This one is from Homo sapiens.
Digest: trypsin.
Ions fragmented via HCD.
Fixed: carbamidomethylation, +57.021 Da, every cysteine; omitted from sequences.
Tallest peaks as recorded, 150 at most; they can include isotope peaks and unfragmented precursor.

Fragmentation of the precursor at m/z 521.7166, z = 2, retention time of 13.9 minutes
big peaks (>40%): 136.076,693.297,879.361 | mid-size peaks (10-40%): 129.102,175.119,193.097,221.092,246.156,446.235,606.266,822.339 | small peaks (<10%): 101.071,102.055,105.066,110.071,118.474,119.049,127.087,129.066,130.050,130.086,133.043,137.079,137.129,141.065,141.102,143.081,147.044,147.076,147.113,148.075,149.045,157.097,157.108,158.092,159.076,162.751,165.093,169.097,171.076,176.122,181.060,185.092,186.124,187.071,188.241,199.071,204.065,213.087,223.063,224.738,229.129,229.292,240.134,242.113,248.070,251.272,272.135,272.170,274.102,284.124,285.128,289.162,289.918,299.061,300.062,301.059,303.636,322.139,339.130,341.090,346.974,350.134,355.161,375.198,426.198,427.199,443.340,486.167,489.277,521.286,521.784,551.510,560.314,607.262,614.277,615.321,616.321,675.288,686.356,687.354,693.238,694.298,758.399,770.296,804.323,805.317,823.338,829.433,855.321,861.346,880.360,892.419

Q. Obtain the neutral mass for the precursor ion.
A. (m/z − 1.00728) × 2 = 1041.419 Da.

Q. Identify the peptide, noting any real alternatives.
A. YGESCAEAR (0.99)

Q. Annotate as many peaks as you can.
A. 136.076: Imm-Y | 879.361: y8+ | 693.297: y6+ | 221.092: b2+ | 822.339: y7+ | 606.266: y5+ | 246.156: y2+ | 446.235: y4+ | 175.119: y1+ | 193.097: a2+ | 102.055: Imm-E | 880.360: y8+ isotope | 350.134: b3+ | 861.346: y8-H2O+ | 159.076: internal GE-CO | 187.071: internal GE | 375.198: y3+ | 694.298: y6+ isotope | 804.323: y7-H2O+ | 137.079: Imm-Y isotope | 303.636: y5++ | 823.338: y7+ isotope | 322.139: a3+ | 675.288: y6-H2O+ | 133.043: Imm-C(cam) | 274.102: internal GES | 805.317: y7-NH3+ | 248.070: internal SC | 158.092: y1-NH3+ | 157.108: y1-H2O+ | 229.129: y2-NH3+ | 176.122: y1+ isotope
Probable co-eluting peptide: DPAAAPATGNR (2+, m/z 520.76): 213.087: b2+ | 284.124: b3+ | 289.162: y2+ | 355.161: b4+ | 426.198: b5+ | 615.321: y6+ | 686.356: y7+